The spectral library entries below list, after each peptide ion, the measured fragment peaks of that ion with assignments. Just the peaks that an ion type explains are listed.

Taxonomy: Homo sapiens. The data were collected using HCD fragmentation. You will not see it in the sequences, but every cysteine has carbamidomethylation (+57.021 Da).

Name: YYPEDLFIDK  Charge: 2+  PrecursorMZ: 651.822
120.082	4	immonium F
129.103	5	y1-H2O
130.087	5	y1-NH3
136.076	100	immonium Y
147.114	8	y1
199.109	9	internal PE-CO
201.124	1	internal DL-CO
227.104	9	internal PE
229.120	2	internal DL
233.166	1	internal LF-CO
245.078	1	internal ED
261.160	2	internal LF
262.141	10	y2
299.140	69	a2
327.135	6	b2
342.131	17	internal PED
358.163	2	internal EDL
375.225	6	y3
376.188	5	internal DLF
455.216	10	internal PEDL
479.751	2	y8-H2O++
488.755	57	y8++
522.295	8	y4
602.285	16	internal PEDLF
635.379	8	y5
715.371	5	internal PEDLFI
750.407	14	y6
861.438	1	y7-H2O
879.450	13	y7
958.494	2	y8-H2O
976.503	54	y8
1139.566	1	y9
Certainty: high, 99%

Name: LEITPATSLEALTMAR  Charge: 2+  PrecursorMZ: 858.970
141.102	5	internal PA-CO
157.134	12	internal AL-CO
169.097	13	internal PA
171.112	5	internal TP-CO
175.119	13	y1
185.129	16	internal AL
199.109	5	internal TP
215.139	75	a2
243.133	81	b2
246.156	7	y2
377.196	8	y3
478.243	12	y4
591.326	11	y5
662.362	16	y6
791.405	27	y7
904.491	13	y8
991.515	24	y9
1092.586	11	y10
1163.620	12	y11
1260.665	100	y12
1361.716	10	y13
Certainty: fairly high, 90%

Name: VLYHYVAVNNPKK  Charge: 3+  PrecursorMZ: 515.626
110.072	44	immonium H
129.103	100	y1-H2O
130.087	21	y1-NH3
136.076	50	immonium Y
143.118	18	internal VA-CO
147.113	30	y1
171.113	12	internal VA
185.165	64	a2
213.160	21	b2
226.155	35	internal PK
235.144	7	y4-NH3++
273.135	17	internal YH-CO
275.207	6	y2
292.166	22	y5-NH3++
301.130	73	internal YH
372.261	34	y3
414.214	20	internal LYH
444.908	6	y11+++
464.193	22	internal YHY
469.278	6	y4-NH3
486.306	12	y4
513.281	9	b4
563.259	7	internal YHYV
577.275	9	internal LYHY
583.320	11	y5-NH3
585.326	43	y10++
600.348	39	y5
648.352	9	a5
666.858	33	y11++
676.346	23	b5
699.417	23	y6
723.400	21	y12++
753.429	7	y7-NH3
770.453	46	y7
775.414	14	b6
846.452	30	b7
869.521	31	y8
1032.585	47	y9
Certainty: high, 99%

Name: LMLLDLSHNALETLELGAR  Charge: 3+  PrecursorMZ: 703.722
110.072	10	immonium H
158.093	5	y1-NH3
175.120	14	y1
187.145	7	internal TL-CO
199.181	9	internal LL-CO
215.140	8	internal TL
217.138	100	a2
225.099	8	internal SH
227.176	6	internal LL
243.134	7	internal LE
245.133	77	b2
252.110	5	internal HN
286.152	6	y3-NH3
303.178	33	y3
342.204	16	internal LLD
358.217	24	b3
399.236	5	y4-NH3
410.179	5	internal SHNA
416.263	47	y4
519.277	4	b9++
527.296	6	y5-H2O
545.306	65	y5
554.797	9	b10++
658.390	29	y6
662.357	20	y12++
705.874	11	y13++
759.438	54	y7
762.416	8	y14++
810.923	5	y15-H2O++
811.422	8	y15-NH3++
819.928	20	y15++
867.466	5	y16-H2O++
867.963	8	y16-NH3++
870.469	9	y8-H2O
876.471	24	y16++
888.481	54	y8
924.008	9	y17-H2O++
924.503	14	y17-NH3++
933.013	44	y17++
998.533	10	y18++
1001.566	28	y9
1037.546	5	b9
1072.603	25	y10
1108.585	24	b10
1169.630	4	y11-NH3
1186.646	32	y11
1221.671	7	b11
1323.705	9	y12
1410.735	9	y13
Certainty: high, 99%

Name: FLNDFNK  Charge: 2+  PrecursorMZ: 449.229
120.081	100	immonium F
129.102	13	y1-H2O
130.086	2	y1-NH3
147.113	5	y1
202.083	1	internal ND-CO
230.077	12	internal ND
233.165	53	a2
244.129	6	y2-NH3
261.157	21	b2
262.118	1	internal FN
343.160	2	internal LND
377.146	9	internal NDF
391.197	1	y3-NH3
408.225	14	y3
491.186	1	internal NDFN
523.250	8	y4
620.268	9	b5-NH3
637.295	58	b5
733.351	3	y6-NH3
750.379	24	y6
Certainty: high, 99%

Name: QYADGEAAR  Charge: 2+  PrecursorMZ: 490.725
136.075	9	immonium Y
175.119	25	y1
187.071	7	internal AD
264.133	9	a2
274.118	27	b2-H2O
317.192	36	y3
345.155	8	b3-H2O
446.234	10	y4
460.182	24	b4-H2O
481.718	58	precursor-H2O++
503.257	100	y5
618.281	63	y6
689.321	74	y7
Certainty: high, 99%